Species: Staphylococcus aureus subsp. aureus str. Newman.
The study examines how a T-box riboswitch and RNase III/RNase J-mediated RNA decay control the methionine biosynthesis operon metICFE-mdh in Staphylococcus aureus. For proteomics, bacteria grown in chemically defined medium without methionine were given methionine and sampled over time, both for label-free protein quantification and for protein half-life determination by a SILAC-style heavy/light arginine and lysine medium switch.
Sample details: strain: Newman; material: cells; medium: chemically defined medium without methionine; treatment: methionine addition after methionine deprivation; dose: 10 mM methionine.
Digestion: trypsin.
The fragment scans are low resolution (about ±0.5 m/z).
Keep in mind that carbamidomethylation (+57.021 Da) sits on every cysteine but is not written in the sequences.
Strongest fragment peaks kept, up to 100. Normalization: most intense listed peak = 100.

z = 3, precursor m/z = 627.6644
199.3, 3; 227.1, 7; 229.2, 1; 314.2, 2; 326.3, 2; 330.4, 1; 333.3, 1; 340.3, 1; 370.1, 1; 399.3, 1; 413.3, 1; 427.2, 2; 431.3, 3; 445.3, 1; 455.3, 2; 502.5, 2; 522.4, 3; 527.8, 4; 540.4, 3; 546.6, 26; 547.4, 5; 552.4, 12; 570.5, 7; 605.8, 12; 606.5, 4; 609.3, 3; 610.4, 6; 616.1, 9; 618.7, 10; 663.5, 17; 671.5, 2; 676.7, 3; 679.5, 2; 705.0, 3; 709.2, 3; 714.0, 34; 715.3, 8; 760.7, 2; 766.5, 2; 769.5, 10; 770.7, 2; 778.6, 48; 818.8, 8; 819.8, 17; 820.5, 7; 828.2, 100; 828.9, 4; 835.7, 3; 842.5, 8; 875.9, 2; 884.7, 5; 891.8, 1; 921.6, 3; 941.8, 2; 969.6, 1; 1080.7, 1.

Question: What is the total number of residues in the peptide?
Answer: 16 amino acid residues.

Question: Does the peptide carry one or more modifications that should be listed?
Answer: Yes, namely a heavy SILAC label on R16.

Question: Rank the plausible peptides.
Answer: {"LLVETDAPYLSPHPYR[+10.0083]": "99%"}

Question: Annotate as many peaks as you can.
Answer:
m/z 828.2: y14++
m/z 778.6: y13++
m/z 714.0: y12++
m/z 546.6: y14-H2O+++ or y14-NH3+++
m/z 663.5: y11++
m/z 552.4: y14+++
m/z 605.8: y10++
m/z 769.5: y13-H2O++
m/z 570.5: y9++
m/z 227.1: b2
m/z 884.7: y15++
m/z 705.0: y12-H2O++
m/z 199.3: a2
m/z 766.5: y6
m/z 455.3: b4
m/z 679.5: y5

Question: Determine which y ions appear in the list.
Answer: y5, y6, y9, y10, y11, y12, y13, y14 and y15.

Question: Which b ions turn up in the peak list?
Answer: b2 and b4.

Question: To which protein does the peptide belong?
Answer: TatD related DNase (NWMN_0454, A0A0H3KEI4), residues 199 to 214.

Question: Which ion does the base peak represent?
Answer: m/z 828.2 represents y14++, namely the last 14 residues (VETDAPYLSPHPYR), charge 2+.